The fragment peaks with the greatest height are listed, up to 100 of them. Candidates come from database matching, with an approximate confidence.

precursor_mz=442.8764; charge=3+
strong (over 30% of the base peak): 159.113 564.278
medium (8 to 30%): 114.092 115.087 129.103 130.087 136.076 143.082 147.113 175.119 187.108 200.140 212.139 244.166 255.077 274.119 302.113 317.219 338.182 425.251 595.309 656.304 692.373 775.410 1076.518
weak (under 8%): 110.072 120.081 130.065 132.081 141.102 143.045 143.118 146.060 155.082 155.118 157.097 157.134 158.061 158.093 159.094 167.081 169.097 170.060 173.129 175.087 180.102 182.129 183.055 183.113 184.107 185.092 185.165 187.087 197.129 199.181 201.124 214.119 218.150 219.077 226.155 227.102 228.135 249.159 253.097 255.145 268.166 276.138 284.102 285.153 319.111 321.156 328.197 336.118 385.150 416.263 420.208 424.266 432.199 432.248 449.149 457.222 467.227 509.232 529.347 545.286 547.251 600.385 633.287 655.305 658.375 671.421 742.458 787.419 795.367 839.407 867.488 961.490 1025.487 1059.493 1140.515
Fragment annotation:
- 175.12: y(1) +R
- 338.18: y(2) +Y
- 467.23: y(3) +E
- 564.28: y(4) +P
- 692.37: y(5) +K
- 839.41: y(6) +M(+15.99)
- 420.21: y(6)(2+)
- 1025.49: y(7) +W
- 1140.52: y(8) +D
- 187.11: b(2) +SV
- 158.09: y(1)-17
- 321.16: y(2)-17
- 547.25: y(4)-17
- 775.41: y(6)-64
- 961.49: y(7)-64
- 1076.52: y(8)-64
- 169.10: b(2)-18
- 159.11: a(2)
- 449.15: DWM(+15.99) internal
- 136.08: imm(Y)
- 159.09: imm(W)
Leading candidate: SVDWM(+15.99)KPEYR, probability 99%
PTMs: oxidation on M5; Molecular formula: C59H87N15O18S; Error: -0.0 ppm; Explained intensity: 43%; Bonds covered: 8 of 9; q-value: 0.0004; Protein match: SUMO-activating enzyme subunit 1 (LOC118265833, A0A2H1WYD2); Residues: 215-224; Protein's organism: Spodoptera frugiperda; Neutral mass: 1325.607 Da; Cleavage: one end was not made by the enzyme

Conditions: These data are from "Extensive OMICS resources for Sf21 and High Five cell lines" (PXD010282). Species in the dataset: Spodoptera frugiperda and Trichoplusia ni. Conditions of this sample: strain: Sf21; material: cells; extract: tryptic peptides, high pH reversed-phase prefractionated; method: MaxQuant Andromeda peak list, HCD FTMS. The digestion used trypsin. Where isotope peaks gave a fragment's charge, it was converted to its singly charged m/z.